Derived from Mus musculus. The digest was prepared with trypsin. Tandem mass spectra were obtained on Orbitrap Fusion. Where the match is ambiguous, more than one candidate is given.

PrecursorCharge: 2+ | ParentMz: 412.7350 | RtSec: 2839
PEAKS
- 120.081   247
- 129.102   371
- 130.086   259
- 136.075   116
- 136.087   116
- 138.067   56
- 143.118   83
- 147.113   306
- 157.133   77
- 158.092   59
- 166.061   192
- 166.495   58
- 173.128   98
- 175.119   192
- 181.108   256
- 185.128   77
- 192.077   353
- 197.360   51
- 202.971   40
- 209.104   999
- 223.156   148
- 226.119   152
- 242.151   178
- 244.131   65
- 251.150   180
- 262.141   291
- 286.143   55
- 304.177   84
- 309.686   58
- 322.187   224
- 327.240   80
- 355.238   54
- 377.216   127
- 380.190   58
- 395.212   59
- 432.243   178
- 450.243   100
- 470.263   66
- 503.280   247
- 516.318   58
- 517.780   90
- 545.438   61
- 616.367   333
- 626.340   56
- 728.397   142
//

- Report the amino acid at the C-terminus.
  Lysine (K).

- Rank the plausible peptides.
  AHLAGLDK
Posterior probability: 99%
Could also be: none found

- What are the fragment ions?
  129.102: y1-H2O; 130.086: y1-NH3; 147.113: y1; 157.133: int. LA-CO; 181.108: a2; 185.128: int. LA; 209.104: b2; 223.156: int. HL-CO; 242.151: int. LAG; 244.131: y2-H2O; 251.150: int. HL; 262.141: y2; 304.177: b3-H2O; 322.187: b3; 377.216: y7++; 432.243: y4; 450.243: b5; 503.280: y5; 616.367: y6

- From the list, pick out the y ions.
  y1, y2, y4, y5, y6 and y7.

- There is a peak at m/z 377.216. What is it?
  m/z: 377.216 | Ion: y7++ | Description: the last 7 residues (HLAGLDK), charge 2+